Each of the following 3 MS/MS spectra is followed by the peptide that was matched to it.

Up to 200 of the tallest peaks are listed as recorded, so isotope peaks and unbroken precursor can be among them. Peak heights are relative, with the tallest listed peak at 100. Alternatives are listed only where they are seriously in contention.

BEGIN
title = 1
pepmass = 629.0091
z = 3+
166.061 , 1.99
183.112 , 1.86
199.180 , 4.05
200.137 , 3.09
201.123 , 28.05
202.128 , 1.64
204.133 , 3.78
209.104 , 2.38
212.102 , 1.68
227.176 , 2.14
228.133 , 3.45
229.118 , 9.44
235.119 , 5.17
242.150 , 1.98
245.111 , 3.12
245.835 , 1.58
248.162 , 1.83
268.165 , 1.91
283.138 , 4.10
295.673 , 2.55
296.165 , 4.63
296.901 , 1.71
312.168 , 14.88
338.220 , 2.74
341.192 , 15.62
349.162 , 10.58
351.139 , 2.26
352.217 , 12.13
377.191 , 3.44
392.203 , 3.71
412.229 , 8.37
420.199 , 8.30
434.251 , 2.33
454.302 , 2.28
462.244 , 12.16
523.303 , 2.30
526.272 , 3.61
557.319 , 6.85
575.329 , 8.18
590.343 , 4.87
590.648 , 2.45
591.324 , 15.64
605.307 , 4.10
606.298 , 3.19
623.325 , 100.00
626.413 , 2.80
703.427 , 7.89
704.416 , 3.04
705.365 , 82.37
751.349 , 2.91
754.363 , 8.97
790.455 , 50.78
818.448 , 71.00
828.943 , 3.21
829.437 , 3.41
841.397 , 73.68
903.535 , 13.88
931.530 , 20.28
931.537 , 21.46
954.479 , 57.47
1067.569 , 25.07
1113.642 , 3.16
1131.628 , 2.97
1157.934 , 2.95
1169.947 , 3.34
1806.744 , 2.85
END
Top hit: DLKPHNILISMPNAHGK, very strong, 99%
Modified residues: none; Theoretical neutral mass: 1884.0040 Da; Neutral mass: 1884.005 Da
Matched peaks:
- 199.180: IL-CO internal
- 200.137: NI-CO internal
- 201.123: a2
- 202.128: a2 M+1
- 204.133: y2
- 209.104: AH internal
- 212.102: PN internal
- 227.176: IL internal
- 228.133: NI internal
- 229.118: b2
- 235.119: PH internal
- 283.138: PNA internal
- 296.165: b5++
- 312.168: y6++
- 341.192: y3
- 349.162: PHN internal
- 412.229: y4
- 420.199: PNAH internal
- 454.302: NILI internal
- 462.244: PHNI internal
- 526.272: y5
- 557.319: b10-H2O++
- 575.329: PHNIL internal
- 591.324: b5
- 606.298: y6-NH3
- 623.325: y6
- 705.365: b6
- 754.363: y7
- 790.455: a7
- 818.448: b7
- 841.397: y8
- 903.535: a8
- 931.537: b8
- 954.479: y9
- 1067.569: y10
- 1113.642: b10-H2O

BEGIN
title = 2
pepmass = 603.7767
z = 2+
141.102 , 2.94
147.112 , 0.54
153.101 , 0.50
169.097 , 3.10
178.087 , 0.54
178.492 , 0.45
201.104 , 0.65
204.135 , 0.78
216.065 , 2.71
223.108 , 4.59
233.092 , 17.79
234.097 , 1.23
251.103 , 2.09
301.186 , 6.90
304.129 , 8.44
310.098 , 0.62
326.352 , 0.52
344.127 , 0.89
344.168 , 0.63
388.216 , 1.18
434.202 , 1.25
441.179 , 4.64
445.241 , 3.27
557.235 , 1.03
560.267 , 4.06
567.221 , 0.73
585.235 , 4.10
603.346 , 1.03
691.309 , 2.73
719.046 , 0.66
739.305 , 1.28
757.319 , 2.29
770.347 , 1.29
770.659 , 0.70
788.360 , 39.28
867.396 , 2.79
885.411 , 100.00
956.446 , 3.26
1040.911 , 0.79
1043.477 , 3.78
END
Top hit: YSAPPMDGSPGK, very strong, 99%
Modified residues: none; Theoretical neutral mass: 1205.5387 Da; Neutral mass: 1205.539 Da
Matched peaks:
- 141.102: AP-CO internal
- 147.112: y1
- 169.097: AP internal
- 204.135: y2
- 223.108: a2
- 233.092: b2-H2O
- 234.097: b2-H2O M+1
- 251.103: b2
- 301.186: y3
- 304.129: b3-H2O
- 344.127: PMD internal
- 388.216: y4
- 434.202: y9-H2O++
- 441.179: PPMD internal
- 445.241: y5
- 560.267: y6
- 585.235: PPMDGS internal
- 691.309: y7
- 770.347: y8-H2O
- 788.360: y8
- 867.396: y9-H2O
- 885.411: y9
- 956.446: y10
- 1043.477: y11

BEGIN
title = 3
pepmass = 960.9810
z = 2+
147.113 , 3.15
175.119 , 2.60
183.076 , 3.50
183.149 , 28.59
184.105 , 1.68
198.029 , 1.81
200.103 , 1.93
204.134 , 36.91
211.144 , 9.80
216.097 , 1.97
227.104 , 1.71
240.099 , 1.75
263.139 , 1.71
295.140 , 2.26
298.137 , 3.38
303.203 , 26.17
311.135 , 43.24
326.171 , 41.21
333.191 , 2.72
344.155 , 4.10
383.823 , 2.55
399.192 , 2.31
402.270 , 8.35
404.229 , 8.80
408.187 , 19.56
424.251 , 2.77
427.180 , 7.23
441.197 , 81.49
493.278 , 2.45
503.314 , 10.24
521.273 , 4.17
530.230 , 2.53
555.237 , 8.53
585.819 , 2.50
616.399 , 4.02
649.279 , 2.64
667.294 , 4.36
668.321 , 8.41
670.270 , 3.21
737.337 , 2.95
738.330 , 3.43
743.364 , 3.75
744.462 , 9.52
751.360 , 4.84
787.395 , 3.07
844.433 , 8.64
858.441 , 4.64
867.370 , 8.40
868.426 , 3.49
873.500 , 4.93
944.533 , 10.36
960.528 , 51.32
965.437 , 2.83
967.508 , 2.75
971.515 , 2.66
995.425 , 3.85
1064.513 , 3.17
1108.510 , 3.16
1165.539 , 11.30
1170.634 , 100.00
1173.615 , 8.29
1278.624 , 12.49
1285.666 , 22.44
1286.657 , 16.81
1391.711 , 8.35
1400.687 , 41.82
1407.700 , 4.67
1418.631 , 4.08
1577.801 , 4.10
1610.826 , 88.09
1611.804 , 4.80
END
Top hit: [Gln->pyro-Glu]-QAQPLDDPEAEQLTVVGK, very strong, 99%
Modified residues: cyclisation to pyroglutamate on the N-terminus; Theoretical neutral mass: 1919.9476 Da; Neutral mass: 1919.947 Da
Matched peaks:
- 147.113: y1
- 183.076: b2
- 183.149: PL-CO internal
- 200.103: AQ internal
- 204.134: y2
- 211.144: PL internal
- 227.104: PE internal
- 298.137: PEA internal
- 303.203: y3
- 311.135: b3
- 326.171: PLD internal
- 402.270: y4
- 408.187: b4
- 427.180: PEAE internal
- 441.197: PLDD internal
- 493.278: a5
- 503.314: y5
- 521.273: b5
- 555.237: PEAEQ internal
- 585.819: y11++
- 616.399: y6
- 667.294: PLDDPE internal
- 668.321: PEAEQL internal
- 744.462: y7
- 873.500: y8
- 944.533: y9
- 1170.634: y11
- 1285.666: y12
- 1400.687: y13
- 1418.631: b13
- 1610.826: y15

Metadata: The sample material stems from Homo sapiens. Enzymatic digestion was performed using trypsin. These spectra were measured on Q Exactive. The peak lists were processed by MaxQuant, which moves fragments of known charge to their 1+ m/z.